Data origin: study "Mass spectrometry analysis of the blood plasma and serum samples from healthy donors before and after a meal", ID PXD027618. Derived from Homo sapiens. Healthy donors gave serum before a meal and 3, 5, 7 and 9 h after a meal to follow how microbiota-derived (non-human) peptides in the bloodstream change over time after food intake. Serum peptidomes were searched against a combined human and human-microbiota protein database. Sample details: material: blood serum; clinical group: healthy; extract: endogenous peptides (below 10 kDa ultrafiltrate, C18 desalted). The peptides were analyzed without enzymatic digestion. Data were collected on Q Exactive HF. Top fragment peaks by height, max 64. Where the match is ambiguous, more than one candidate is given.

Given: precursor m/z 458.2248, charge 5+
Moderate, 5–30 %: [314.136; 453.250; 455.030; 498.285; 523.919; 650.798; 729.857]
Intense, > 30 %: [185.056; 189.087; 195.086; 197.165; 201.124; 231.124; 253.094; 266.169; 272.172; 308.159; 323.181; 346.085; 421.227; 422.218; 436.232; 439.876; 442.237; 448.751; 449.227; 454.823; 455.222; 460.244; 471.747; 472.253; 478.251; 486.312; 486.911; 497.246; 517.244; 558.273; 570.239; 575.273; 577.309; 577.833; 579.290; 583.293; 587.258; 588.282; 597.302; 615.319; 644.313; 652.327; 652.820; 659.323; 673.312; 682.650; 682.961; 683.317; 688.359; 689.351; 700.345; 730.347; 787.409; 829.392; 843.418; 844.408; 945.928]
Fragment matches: 195.086 is internal GH, 253.094 is internal DH, 308.159 is y5++, 323.181 is internal GHK, 421.227 is y3, 422.218 is y7++, 454.823 is precursor-NH3^5, 455.222 is b4-NH3, 460.244 is y4-H2O, 471.747 is y8++, 478.251 is y4, 486.911 is y13+++, 558.273 is b15+++, 570.239 is b5-NH3, 587.258 is b5, 597.302 is y11++, 615.319 is y5, 644.313 is y17+++, 652.327 is y12-H2O++, 652.820 is y12-NH3++, 673.312 is b12++, 682.650 is y18+++, 683.317 is b6-NH3, 700.345 is b6, 729.857 is y13++, 730.347 is y6, 829.392 is b7, 843.418 is y7
First choice: KLDDDLEHQGGHVLDHGHKH
Certainty: high, 99%
PTMs: none | Formula: C97H147N33O32 | Theoretical neutral mass: 2286.0890 Da | Intensity explained: 49% | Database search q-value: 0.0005 | Protein: Kininogen-1 (KNG1, P01042) | Location: 478-497 | Organism: Homo sapiens | Observed mass: 2286.088 Da | Residues whose order the peaks leave open: K1-L2, H8-Q9, G10-H12, H18-H20